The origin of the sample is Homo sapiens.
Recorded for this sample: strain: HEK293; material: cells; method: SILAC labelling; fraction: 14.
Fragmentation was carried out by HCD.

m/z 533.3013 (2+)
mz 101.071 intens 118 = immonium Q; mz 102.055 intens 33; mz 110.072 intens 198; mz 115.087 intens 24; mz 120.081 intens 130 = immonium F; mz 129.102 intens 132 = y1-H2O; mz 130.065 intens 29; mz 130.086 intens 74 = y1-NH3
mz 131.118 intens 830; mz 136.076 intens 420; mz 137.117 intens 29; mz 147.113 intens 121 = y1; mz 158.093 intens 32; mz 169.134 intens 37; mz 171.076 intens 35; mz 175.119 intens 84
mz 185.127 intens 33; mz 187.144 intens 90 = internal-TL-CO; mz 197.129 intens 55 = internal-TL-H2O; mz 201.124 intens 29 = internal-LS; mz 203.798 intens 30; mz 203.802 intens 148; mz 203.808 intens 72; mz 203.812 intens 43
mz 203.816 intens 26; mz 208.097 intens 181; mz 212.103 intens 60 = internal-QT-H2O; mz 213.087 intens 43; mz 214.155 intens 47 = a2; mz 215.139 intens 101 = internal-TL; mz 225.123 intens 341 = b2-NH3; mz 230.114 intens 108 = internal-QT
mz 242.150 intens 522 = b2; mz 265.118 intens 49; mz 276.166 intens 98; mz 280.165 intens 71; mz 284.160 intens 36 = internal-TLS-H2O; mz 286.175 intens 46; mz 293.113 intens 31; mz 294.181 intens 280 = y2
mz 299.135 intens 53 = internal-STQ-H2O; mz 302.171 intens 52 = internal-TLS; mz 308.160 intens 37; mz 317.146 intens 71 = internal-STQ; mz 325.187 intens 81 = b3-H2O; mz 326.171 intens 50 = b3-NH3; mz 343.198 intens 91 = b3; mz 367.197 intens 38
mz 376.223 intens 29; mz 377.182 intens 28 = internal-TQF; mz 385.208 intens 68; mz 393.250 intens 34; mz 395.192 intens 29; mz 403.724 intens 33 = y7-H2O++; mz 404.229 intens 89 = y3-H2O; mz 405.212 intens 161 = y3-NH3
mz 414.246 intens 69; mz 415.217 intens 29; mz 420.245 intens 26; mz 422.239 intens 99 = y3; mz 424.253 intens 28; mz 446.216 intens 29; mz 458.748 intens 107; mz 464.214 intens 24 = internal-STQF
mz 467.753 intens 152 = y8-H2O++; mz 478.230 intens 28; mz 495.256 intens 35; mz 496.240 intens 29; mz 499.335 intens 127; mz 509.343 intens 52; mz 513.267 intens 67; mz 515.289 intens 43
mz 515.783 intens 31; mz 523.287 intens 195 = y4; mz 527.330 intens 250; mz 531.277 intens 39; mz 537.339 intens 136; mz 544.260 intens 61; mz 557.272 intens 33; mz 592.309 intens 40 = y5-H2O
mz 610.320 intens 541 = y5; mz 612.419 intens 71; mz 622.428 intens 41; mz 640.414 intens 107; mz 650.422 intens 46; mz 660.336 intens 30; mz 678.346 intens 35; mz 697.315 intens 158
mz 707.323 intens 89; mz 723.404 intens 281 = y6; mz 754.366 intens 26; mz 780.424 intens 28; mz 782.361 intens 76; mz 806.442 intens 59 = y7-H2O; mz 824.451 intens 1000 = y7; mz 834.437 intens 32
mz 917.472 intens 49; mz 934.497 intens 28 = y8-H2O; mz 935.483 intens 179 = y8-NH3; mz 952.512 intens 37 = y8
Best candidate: LQTLSTQFK [99%]
Modifications: none; Theoretical neutral mass: 1064.5866 Da; Precursor error: +1.3 ppm; Intensity explained: 53%; Bonds covered: 8 of 8; From protein: Myb-binding protein 1A (MYBBP1A, Q9BQG0); Taxon: Homo sapiens; Measured neutral mass: 1064.588 Da; Residues whose order the peaks leave open: none